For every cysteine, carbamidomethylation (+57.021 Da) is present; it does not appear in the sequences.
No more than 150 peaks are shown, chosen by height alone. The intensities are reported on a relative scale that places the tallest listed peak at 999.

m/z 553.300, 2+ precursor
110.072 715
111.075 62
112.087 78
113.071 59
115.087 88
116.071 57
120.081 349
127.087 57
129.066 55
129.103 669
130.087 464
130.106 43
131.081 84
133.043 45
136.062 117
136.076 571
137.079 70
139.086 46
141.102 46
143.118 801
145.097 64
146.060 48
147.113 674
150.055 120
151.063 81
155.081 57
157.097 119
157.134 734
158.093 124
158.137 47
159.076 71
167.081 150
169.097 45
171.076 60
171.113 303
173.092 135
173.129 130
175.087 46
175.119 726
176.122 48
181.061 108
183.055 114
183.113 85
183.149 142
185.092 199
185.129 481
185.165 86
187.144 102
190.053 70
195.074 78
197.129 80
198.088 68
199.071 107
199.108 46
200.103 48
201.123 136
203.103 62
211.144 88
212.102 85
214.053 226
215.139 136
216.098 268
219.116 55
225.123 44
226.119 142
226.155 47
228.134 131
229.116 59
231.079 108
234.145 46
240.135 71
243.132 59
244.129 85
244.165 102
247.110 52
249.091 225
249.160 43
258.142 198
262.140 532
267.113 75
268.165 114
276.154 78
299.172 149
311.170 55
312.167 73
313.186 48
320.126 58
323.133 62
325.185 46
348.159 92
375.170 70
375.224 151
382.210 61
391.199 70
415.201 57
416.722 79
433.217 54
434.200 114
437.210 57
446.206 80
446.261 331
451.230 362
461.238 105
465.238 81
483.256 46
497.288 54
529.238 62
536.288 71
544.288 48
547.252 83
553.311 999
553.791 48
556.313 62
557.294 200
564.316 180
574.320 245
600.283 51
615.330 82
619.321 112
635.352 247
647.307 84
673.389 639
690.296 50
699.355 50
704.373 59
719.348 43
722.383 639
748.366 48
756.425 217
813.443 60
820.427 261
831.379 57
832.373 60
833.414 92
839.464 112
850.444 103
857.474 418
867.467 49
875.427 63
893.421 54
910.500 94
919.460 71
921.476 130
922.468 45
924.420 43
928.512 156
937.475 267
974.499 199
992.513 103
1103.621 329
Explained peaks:
* 157.13 = a2
* 147.11 = y1
* 129.10 = y1-H2O
* 673.39 = y6
* 262.14 = y2
* 185.13 = b2
* 130.09 = y1-NH3
* 857.47 = y8-CH4SO
* 446.26 = y4
* 820.43 = y7
* 574.32 = y5
* 756.43 = y7-CH4SO
* 557.29 = y5-NH3
* 974.50 = y9-H2O
* 928.51 = y9-CH4SO
* 375.22 = y3
* 299.17 = int. VQA
* 921.48 = y8
* 268.17 = b3-H2O
* 461.24 = y8^2
* 992.51 = y9
* 348.16 = int. TM[Oxidation]V
* 244.13 = y2-H2O
* 446.21 = int. M[Oxidation]VQA
* 375.17 = int. M[Oxidation]VQ
* 556.31 = y5-H2O
* 320.13 = int. ATM[Oxidation]
* 415.20 = b4-H2O
* 313.19 = int. QAI
* 158.14 = a2 13C
* 130.11 = y1-H2O 13C
First choice: LATM[Oxidation]VQAIDK (prob. 99%)
Observed mass: 1104.585 Da

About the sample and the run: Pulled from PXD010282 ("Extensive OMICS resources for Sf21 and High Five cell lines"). The study covers Spodoptera frugiperda and Trichoplusia ni. Conditions of this sample: strain: Sf21; material: cells; extract: tryptic peptides, high pH reversed-phase prefractionated; method: MaxQuant Andromeda peak list, HCD FTMS. Digestion enzyme: trypsin. Fragment peaks have been charge-reduced to 1+ wherever their charge could be determined.